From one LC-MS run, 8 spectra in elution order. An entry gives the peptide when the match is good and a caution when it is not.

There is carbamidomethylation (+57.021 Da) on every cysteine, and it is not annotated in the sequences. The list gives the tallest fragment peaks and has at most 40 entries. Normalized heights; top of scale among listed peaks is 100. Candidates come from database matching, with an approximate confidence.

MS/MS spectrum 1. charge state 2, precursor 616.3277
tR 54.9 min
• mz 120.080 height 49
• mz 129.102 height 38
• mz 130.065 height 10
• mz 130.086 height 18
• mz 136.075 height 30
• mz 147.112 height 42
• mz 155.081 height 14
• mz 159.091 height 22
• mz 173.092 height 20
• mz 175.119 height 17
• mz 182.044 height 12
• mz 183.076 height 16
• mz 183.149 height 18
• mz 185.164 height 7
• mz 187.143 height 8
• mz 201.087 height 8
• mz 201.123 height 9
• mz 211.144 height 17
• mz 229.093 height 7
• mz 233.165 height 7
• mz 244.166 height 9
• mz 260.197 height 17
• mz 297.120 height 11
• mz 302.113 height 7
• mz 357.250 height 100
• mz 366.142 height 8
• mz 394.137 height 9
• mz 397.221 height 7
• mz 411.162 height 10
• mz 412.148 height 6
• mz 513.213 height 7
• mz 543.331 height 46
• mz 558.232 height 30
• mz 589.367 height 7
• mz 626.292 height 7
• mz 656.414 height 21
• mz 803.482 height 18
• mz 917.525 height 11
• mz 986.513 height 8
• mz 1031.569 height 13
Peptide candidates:
#1 EANNFLWPLK: confident, 99%
Peaks accounted for:
• mz 120.080 height 49 annotation imm. F
• mz 129.102 height 38 annotation y1-H2O
• mz 130.065 height 10 annotation n/a
• mz 130.086 height 18 annotation y1-NH3
• mz 136.075 height 30 annotation n/a
• mz 147.112 height 42 annotation y1
• mz 155.081 height 14 annotation n/a
• mz 159.091 height 22 annotation imm. W
• mz 173.092 height 20 annotation a2
• mz 175.119 height 17 annotation n/a
• mz 182.044 height 12 annotation n/a
• mz 183.076 height 16 annotation b2-H2O
• mz 183.149 height 18 annotation int(PL-CO)
• mz 185.164 height 7 annotation n/a
• mz 187.143 height 8 annotation n/a
• mz 201.087 height 8 annotation b2
• mz 201.123 height 9 annotation n/a
• mz 211.144 height 17 annotation int(PL)
• mz 229.093 height 7 annotation int(NN)
• mz 233.165 height 7 annotation n/a
• mz 244.166 height 9 annotation n/a
• mz 260.197 height 17 annotation y2
• mz 297.120 height 11 annotation b3-H2O
• mz 302.113 height 7 annotation n/a
• mz 357.250 height 100 annotation y3
• mz 366.142 height 8 annotation n/a
• mz 394.137 height 9 annotation n/a
• mz 397.221 height 7 annotation int(LWP)
• mz 411.162 height 10 annotation b4-H2O
• mz 412.148 height 6 annotation b4-NH3
• mz 513.213 height 7 annotation n/a
• mz 543.331 height 46 annotation y4
• mz 558.232 height 30 annotation b5-H2O
• mz 589.367 height 7 annotation n/a
• mz 626.292 height 7 annotation n/a
• mz 656.414 height 21 annotation y5
• mz 803.482 height 18 annotation y6
• mz 917.525 height 11 annotation y7
• mz 986.513 height 8 annotation n/a
• mz 1031.569 height 13 annotation y8

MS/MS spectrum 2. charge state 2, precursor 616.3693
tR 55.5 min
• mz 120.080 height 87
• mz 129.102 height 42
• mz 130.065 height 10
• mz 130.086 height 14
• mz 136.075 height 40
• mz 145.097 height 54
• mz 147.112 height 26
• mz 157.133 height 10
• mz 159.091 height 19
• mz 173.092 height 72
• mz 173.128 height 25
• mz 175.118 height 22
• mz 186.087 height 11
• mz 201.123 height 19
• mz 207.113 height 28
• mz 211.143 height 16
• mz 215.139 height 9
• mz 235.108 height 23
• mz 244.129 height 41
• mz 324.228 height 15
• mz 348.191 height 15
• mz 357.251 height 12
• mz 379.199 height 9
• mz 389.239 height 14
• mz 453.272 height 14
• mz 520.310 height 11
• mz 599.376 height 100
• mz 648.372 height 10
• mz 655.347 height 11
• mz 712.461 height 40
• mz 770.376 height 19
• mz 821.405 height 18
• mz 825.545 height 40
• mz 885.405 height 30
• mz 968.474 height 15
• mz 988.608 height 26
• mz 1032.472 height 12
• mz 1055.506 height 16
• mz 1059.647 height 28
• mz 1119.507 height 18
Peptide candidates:
#1 TAAYLIPLLEK: confident, 99%
Peaks accounted for:
• mz 120.080 height 87 annotation n/a
• mz 129.102 height 42 annotation y1-H2O
• mz 130.065 height 10 annotation n/a
• mz 130.086 height 14 annotation y1-NH3
• mz 136.075 height 40 annotation imm. Y
• mz 145.097 height 54 annotation a2
• mz 147.112 height 26 annotation y1
• mz 157.133 height 10 annotation n/a
• mz 159.091 height 19 annotation n/a
• mz 173.092 height 72 annotation b2
• mz 173.128 height 25 annotation n/a
• mz 175.118 height 22 annotation n/a
• mz 186.087 height 11 annotation n/a
• mz 201.123 height 19 annotation n/a
• mz 207.113 height 28 annotation int(AY-CO)
• mz 211.143 height 16 annotation int(IP)
• mz 215.139 height 9 annotation n/a
• mz 235.108 height 23 annotation int(AY)
• mz 244.129 height 41 annotation b3
• mz 324.228 height 15 annotation int(LIP)
• mz 348.191 height 15 annotation int(AYL)
• mz 357.251 height 12 annotation n/a
• mz 379.199 height 9 annotation n/a
• mz 389.239 height 14 annotation y3
• mz 453.272 height 14 annotation int(PLLE)
• mz 520.310 height 11 annotation n/a
• mz 599.376 height 100 annotation y5
• mz 648.372 height 10 annotation n/a
• mz 655.347 height 11 annotation n/a
• mz 712.461 height 40 annotation y6
• mz 770.376 height 19 annotation n/a
• mz 821.405 height 18 annotation n/a
• mz 825.545 height 40 annotation y7
• mz 885.405 height 30 annotation n/a
• mz 968.474 height 15 annotation n/a
• mz 988.608 height 26 annotation y8
• mz 1032.472 height 12 annotation n/a
• mz 1055.506 height 16 annotation n/a
• mz 1059.647 height 28 annotation y9
• mz 1119.507 height 18 annotation n/a

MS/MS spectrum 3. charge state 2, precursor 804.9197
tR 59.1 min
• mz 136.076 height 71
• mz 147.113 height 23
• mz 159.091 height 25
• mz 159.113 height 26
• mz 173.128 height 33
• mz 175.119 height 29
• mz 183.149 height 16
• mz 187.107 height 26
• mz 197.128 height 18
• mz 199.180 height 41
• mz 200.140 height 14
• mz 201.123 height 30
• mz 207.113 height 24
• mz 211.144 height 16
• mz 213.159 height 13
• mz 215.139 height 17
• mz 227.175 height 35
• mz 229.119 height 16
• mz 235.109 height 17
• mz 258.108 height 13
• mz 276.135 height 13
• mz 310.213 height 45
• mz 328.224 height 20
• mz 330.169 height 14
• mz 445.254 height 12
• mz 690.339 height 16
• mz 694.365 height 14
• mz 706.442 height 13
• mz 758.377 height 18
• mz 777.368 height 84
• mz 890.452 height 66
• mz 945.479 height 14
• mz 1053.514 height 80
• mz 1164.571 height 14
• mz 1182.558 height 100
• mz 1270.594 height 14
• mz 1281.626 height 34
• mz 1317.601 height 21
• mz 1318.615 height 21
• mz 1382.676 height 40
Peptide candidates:
#1 LLTVEYLSNMVNGR: probable, 90%
Peaks accounted for:
• mz 136.076 height 71 annotation imm. Y
• mz 147.113 height 23 annotation n/a
• mz 159.091 height 25 annotation n/a
• mz 159.113 height 26 annotation n/a
• mz 173.128 height 33 annotation int(TV-CO)
• mz 175.119 height 29 annotation y1
• mz 183.149 height 16 annotation n/a
• mz 187.107 height 26 annotation n/a
• mz 197.128 height 18 annotation int(LT-H2O)
• mz 199.180 height 41 annotation a2
• mz 200.140 height 14 annotation n/a
• mz 201.123 height 30 annotation int(TV)
• mz 207.113 height 24 annotation n/a
• mz 211.144 height 16 annotation n/a
• mz 213.159 height 13 annotation n/a
• mz 215.139 height 17 annotation int(LT)
• mz 227.175 height 35 annotation b2
• mz 229.119 height 16 annotation int(VE)
• mz 235.109 height 17 annotation n/a
• mz 258.108 height 13 annotation n/a
• mz 276.135 height 13 annotation n/a
• mz 310.213 height 45 annotation b3-H2O
• mz 328.224 height 20 annotation b3
• mz 330.169 height 14 annotation int(TVE)
• mz 445.254 height 12 annotation y4
• mz 690.339 height 16 annotation y6
• mz 694.365 height 14 annotation n/a
• mz 706.442 height 13 annotation n/a
• mz 758.377 height 18 annotation n/a
• mz 777.368 height 84 annotation y7
• mz 890.452 height 66 annotation y8
• mz 945.479 height 14 annotation n/a
• mz 1053.514 height 80 annotation y9
• mz 1164.571 height 14 annotation n/a
• mz 1182.558 height 100 annotation y10
• mz 1270.594 height 14 annotation n/a
• mz 1281.626 height 34 annotation y11
• mz 1317.601 height 21 annotation n/a
• mz 1318.615 height 21 annotation n/a
• mz 1382.676 height 40 annotation y12

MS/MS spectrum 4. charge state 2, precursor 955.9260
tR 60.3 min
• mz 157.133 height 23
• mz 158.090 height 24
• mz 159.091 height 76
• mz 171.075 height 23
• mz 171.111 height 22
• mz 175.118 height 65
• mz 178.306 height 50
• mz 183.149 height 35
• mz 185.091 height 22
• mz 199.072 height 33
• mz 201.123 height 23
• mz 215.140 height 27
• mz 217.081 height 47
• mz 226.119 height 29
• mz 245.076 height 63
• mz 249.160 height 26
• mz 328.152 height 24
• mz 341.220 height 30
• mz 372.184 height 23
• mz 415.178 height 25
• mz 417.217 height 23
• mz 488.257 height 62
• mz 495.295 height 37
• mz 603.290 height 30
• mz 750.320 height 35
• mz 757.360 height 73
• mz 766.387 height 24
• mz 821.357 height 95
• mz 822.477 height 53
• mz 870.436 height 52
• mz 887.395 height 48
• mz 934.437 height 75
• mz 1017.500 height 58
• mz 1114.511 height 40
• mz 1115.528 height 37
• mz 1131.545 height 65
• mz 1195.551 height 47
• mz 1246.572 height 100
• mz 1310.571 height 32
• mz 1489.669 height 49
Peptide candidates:
#1 DEIGWDNFLAM[Oxidation]DANQR: confident, 99%
Peaks accounted for:
• mz 157.133 height 23 annotation n/a
• mz 158.090 height 24 annotation y1-NH3
• mz 159.091 height 76 annotation imm. W
• mz 171.075 height 23 annotation n/a
• mz 171.111 height 22 annotation int(IG)
• mz 175.118 height 65 annotation y1
• mz 178.306 height 50 annotation n/a
• mz 183.149 height 35 annotation n/a
• mz 185.091 height 22 annotation n/a
• mz 199.072 height 33 annotation n/a
• mz 201.123 height 23 annotation n/a
• mz 215.140 height 27 annotation n/a
• mz 217.081 height 47 annotation a2
• mz 226.119 height 29 annotation n/a
• mz 245.076 height 63 annotation b2
• mz 249.160 height 26 annotation n/a
• mz 328.152 height 24 annotation n/a
• mz 341.220 height 30 annotation n/a
• mz 372.184 height 23 annotation n/a
• mz 415.178 height 25 annotation b4
• mz 417.217 height 23 annotation y3
• mz 488.257 height 62 annotation y4
• mz 495.295 height 37 annotation n/a
• mz 603.290 height 30 annotation y5
• mz 750.320 height 35 annotation y6
• mz 757.360 height 73 annotation y7-CH4SO
• mz 766.387 height 24 annotation n/a
• mz 821.357 height 95 annotation y7
• mz 822.477 height 53 annotation n/a
• mz 870.436 height 52 annotation y8-CH4SO
• mz 887.395 height 48 annotation n/a
• mz 934.437 height 75 annotation y8
• mz 1017.500 height 58 annotation n/a
• mz 1114.511 height 40 annotation n/a
• mz 1115.528 height 37 annotation n/a
• mz 1131.545 height 65 annotation y10-CH4SO
• mz 1195.551 height 47 annotation y10
• mz 1246.572 height 100 annotation y11-CH4SO
• mz 1310.571 height 32 annotation y11
• mz 1489.669 height 49 annotation y13-CH4SO

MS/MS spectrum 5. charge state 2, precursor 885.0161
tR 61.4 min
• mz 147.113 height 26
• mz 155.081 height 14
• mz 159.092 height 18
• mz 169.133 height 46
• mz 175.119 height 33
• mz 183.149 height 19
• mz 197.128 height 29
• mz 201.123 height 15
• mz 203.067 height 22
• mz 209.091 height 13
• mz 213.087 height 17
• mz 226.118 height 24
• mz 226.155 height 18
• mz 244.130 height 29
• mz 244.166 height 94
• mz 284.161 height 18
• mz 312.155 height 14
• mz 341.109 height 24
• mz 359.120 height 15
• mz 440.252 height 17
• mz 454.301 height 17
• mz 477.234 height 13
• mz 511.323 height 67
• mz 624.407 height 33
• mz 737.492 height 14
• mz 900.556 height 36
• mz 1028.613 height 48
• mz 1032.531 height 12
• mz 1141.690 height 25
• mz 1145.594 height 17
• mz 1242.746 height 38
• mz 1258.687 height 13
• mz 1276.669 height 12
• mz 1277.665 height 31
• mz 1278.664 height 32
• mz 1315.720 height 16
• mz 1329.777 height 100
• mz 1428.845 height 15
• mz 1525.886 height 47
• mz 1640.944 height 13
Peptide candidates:
#1 KDPVSTLQYLLGPLPK: confident, 99%
Peaks accounted for:
• mz 147.113 height 26 annotation y1
• mz 155.081 height 14 annotation int(GP)
• mz 159.092 height 18 annotation n/a
• mz 169.133 height 46 annotation int(PV-CO)
• mz 175.119 height 33 annotation n/a
• mz 183.149 height 19 annotation n/a
• mz 197.128 height 29 annotation int(PV)
• mz 201.123 height 15 annotation n/a
• mz 203.067 height 22 annotation n/a
• mz 209.091 height 13 annotation n/a
• mz 213.087 height 17 annotation int(DP)
• mz 226.118 height 24 annotation b2-H2O
• mz 226.155 height 18 annotation y2-H2O
• mz 244.130 height 29 annotation b2
• mz 244.166 height 94 annotation y2
• mz 284.161 height 18 annotation int(PVS)
• mz 312.155 height 14 annotation int(DPV)
• mz 341.109 height 24 annotation n/a
• mz 359.120 height 15 annotation n/a
• mz 440.252 height 17 annotation b4
• mz 454.301 height 17 annotation y4
• mz 477.234 height 13 annotation n/a
• mz 511.323 height 67 annotation y5
• mz 624.407 height 33 annotation y6
• mz 737.492 height 14 annotation y7
• mz 900.556 height 36 annotation y8
• mz 1028.613 height 48 annotation y9
• mz 1032.531 height 12 annotation b9
• mz 1141.690 height 25 annotation y10
• mz 1145.594 height 17 annotation n/a
• mz 1242.746 height 38 annotation y11
• mz 1258.687 height 13 annotation n/a
• mz 1276.669 height 12 annotation n/a
• mz 1277.665 height 31 annotation n/a
• mz 1278.664 height 32 annotation n/a
• mz 1315.720 height 16 annotation b12
• mz 1329.777 height 100 annotation y12
• mz 1428.845 height 15 annotation y13
• mz 1525.886 height 47 annotation n/a
• mz 1640.944 height 13 annotation n/a

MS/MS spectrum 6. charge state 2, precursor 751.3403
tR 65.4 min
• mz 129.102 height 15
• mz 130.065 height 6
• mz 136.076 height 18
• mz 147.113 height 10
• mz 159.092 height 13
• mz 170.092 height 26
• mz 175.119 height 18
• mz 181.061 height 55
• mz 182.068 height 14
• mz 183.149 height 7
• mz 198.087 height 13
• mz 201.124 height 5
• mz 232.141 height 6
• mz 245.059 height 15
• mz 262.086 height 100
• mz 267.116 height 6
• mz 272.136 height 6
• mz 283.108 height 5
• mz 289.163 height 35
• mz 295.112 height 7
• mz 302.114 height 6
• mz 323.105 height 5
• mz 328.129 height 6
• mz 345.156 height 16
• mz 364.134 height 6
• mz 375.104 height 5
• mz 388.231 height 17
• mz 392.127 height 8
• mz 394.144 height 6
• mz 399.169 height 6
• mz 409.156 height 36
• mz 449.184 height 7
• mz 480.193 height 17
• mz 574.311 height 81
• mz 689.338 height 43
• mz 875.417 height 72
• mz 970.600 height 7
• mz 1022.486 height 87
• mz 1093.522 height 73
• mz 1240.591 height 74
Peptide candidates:
#1 NM[Oxidation]FAFWDWVGGR: confident, 99%
Peaks accounted for:
• mz 129.102 height 15 annotation n/a
• mz 130.065 height 6 annotation n/a
• mz 136.076 height 18 annotation n/a
• mz 147.113 height 10 annotation n/a
• mz 159.092 height 13 annotation imm. W
• mz 170.092 height 26 annotation n/a
• mz 175.119 height 18 annotation y1
• mz 181.061 height 55 annotation n/a
• mz 182.068 height 14 annotation n/a
• mz 183.149 height 7 annotation n/a
• mz 198.087 height 13 annotation b2-CH4SO
• mz 201.124 height 5 annotation n/a
• mz 232.141 height 6 annotation y2
• mz 245.059 height 15 annotation b2-NH3
• mz 262.086 height 100 annotation b2
• mz 267.116 height 6 annotation int(M[Oxidation]F-CO)
• mz 272.136 height 6 annotation y3-NH3
• mz 283.108 height 5 annotation n/a
• mz 289.163 height 35 annotation y3
• mz 295.112 height 7 annotation int(M[Oxidation]F)
• mz 302.114 height 6 annotation int(WD)
• mz 323.105 height 5 annotation n/a
• mz 328.129 height 6 annotation n/a
• mz 345.156 height 16 annotation b3-CH4SO
• mz 364.134 height 6 annotation n/a
• mz 375.104 height 5 annotation n/a
• mz 388.231 height 17 annotation y4
• mz 392.127 height 8 annotation b3-NH3
• mz 394.144 height 6 annotation n/a
• mz 399.169 height 6 annotation n/a
• mz 409.156 height 36 annotation b3
• mz 449.184 height 7 annotation int(FWD)
• mz 480.193 height 17 annotation b4
• mz 574.311 height 81 annotation y5
• mz 689.338 height 43 annotation y6
• mz 875.417 height 72 annotation y7
• mz 970.600 height 7 annotation n/a
• mz 1022.486 height 87 annotation y8
• mz 1093.522 height 73 annotation y9
• mz 1240.591 height 74 annotation y10

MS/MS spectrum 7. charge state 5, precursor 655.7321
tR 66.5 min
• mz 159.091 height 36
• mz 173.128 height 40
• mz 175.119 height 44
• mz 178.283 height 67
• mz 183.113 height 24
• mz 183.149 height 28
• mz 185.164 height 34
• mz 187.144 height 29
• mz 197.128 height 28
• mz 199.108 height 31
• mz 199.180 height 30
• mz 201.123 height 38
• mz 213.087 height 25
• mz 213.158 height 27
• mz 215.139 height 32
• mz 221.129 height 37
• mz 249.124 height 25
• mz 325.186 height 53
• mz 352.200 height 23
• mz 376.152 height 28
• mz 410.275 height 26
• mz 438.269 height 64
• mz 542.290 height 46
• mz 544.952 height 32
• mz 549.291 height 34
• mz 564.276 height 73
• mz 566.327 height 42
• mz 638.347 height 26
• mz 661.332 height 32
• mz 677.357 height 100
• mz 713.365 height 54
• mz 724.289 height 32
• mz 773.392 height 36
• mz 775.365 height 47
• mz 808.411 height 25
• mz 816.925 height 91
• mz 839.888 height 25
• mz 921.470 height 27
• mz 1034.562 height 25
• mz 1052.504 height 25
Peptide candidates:
#1 HTLPDLPYDYDALQPTISAEIMQLHHQK: probable, 90%
Peaks accounted for:
• mz 159.091 height 36 annotation n/a
• mz 173.128 height 40 annotation n/a
• mz 175.119 height 44 annotation n/a
• mz 178.283 height 67 annotation n/a
• mz 183.113 height 24 annotation n/a
• mz 183.149 height 28 annotation n/a
• mz 185.164 height 34 annotation n/a
• mz 187.144 height 29 annotation n/a
• mz 197.128 height 28 annotation n/a
• mz 199.108 height 31 annotation n/a
• mz 199.180 height 30 annotation n/a
• mz 201.123 height 38 annotation n/a
• mz 213.087 height 25 annotation n/a
• mz 213.158 height 27 annotation n/a
• mz 215.139 height 32 annotation n/a
• mz 221.129 height 37 annotation n/a
• mz 249.124 height 25 annotation n/a
• mz 325.186 height 53 annotation n/a
• mz 352.200 height 23 annotation b3
• mz 376.152 height 28 annotation int(PYD)
• mz 410.275 height 26 annotation n/a
• mz 438.269 height 64 annotation n/a
• mz 542.290 height 46 annotation n/a
• mz 544.952 height 32 annotation y14 3+
• mz 549.291 height 34 annotation y4
• mz 564.276 height 73 annotation b5
• mz 566.327 height 42 annotation n/a
• mz 638.347 height 26 annotation n/a
• mz 661.332 height 32 annotation y11 2+
• mz 677.357 height 100 annotation b6
• mz 713.365 height 54 annotation n/a
• mz 724.289 height 32 annotation n/a
• mz 773.392 height 36 annotation y6-NH3
• mz 775.365 height 47 annotation n/a
• mz 808.411 height 25 annotation y14-NH3 2+
• mz 816.925 height 91 annotation y14 2+
• mz 839.888 height 25 annotation n/a
• mz 921.470 height 27 annotation y7
• mz 1034.562 height 25 annotation y8
• mz 1052.504 height 25 annotation b9

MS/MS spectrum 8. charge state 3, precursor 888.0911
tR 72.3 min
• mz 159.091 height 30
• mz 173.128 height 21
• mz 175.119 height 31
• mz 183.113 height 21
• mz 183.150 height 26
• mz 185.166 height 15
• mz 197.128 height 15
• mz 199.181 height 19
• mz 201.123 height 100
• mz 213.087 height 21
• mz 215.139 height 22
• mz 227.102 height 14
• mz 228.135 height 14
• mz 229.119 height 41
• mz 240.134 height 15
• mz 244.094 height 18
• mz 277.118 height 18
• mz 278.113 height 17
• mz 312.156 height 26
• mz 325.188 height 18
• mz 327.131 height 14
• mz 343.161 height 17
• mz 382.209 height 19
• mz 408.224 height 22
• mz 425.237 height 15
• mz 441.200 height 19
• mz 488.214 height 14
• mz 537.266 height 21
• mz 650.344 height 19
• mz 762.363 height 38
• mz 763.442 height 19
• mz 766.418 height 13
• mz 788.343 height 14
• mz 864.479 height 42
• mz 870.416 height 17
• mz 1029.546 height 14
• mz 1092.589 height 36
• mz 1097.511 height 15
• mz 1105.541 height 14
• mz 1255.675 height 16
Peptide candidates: none found

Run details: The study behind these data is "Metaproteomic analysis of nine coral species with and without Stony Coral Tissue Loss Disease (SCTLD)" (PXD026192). Metaproteomic survey of the coral holobiont in nine reef-building coral species sampled as apparently healthy colonies or colonies with Stony Coral Tissue Loss Disease (SCTLD), to find molecular traits of disease progression shared across species. The runs here cover six species. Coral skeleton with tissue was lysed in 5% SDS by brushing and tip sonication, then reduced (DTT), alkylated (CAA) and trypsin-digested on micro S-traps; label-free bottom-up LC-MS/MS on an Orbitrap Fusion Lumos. Recorded for this sample: organism: Meandrina meandrites; material: coral nubbin (tissue with skeleton). Peptides were generated by digestion with trypsin. MS used: Orbitrap Fusion Lumos.